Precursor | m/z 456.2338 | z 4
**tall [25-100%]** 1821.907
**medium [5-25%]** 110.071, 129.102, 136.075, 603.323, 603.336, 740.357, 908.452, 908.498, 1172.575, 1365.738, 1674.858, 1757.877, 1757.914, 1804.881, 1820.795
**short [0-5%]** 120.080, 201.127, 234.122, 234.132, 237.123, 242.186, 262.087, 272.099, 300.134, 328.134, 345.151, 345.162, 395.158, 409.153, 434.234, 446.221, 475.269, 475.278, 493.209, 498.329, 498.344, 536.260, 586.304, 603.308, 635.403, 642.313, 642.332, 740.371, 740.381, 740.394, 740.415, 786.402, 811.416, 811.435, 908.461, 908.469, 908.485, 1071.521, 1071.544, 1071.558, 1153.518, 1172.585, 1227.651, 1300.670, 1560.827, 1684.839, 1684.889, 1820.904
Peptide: M[Oxidation]NFIKTYPAHQNRVS
Confidence: 99%
Modified residues: oxidation on M1
Calculated mass: 1820.8992 Da
Protein match: WD repeat and FYVE domain-containing protein 1 (WDFY1, Q8IWB7)
Protein positions: 104-118
Neutral mass: 1820.906 Da
Residues the ladder does not order: N12-S15
Annotated peaks: 1821.91 (precursor) | 603.32 (y5) | 136.08 (Imm-Y) | 110.07 (Imm-H) | 1674.86 (y14) | 1560.83 (y13) | 908.47 (y8) | 1172.59 (y10) | 120.08 (Imm-F) | 409.15 (b3) | 475.27 (y4) | 1071.54 (y9) | 1300.67 (y11) | 262.09 (b2) | 740.38 (y6) | 642.33 (y11-NH3^2) | 586.30 (y5-NH3) | 536.26 (y9^2) | 434.23 (y11^3) | 446.22 (y8-NH3^2) | 811.42 (y7)

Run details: Sample source (organism): Homo sapiens. HLA-DQ affinity purification with SPVL3 antibody from cell pellets, acid elution, offline C18 RP-HPLC fractionation at pH 2 (2-min fractions), with iRT peptides added; nanoLC C18 gradient, TripleTOF 5600, positive mode IDA with CID. Conditions of this sample: run type: fraction series; strain: IHW09084; material: HLA-homozygous B lymphoblastoid cells; medium: RPMI with 15% fetal bovine serum and sodium pyruvate; extract: HLA-DQ-bound peptides (SPVL3 antibody affinity eluate); fraction: RP-HPLC fraction 18. No digest: the peptides were measured without adding a protease. Instrument = TripleTOF 5600.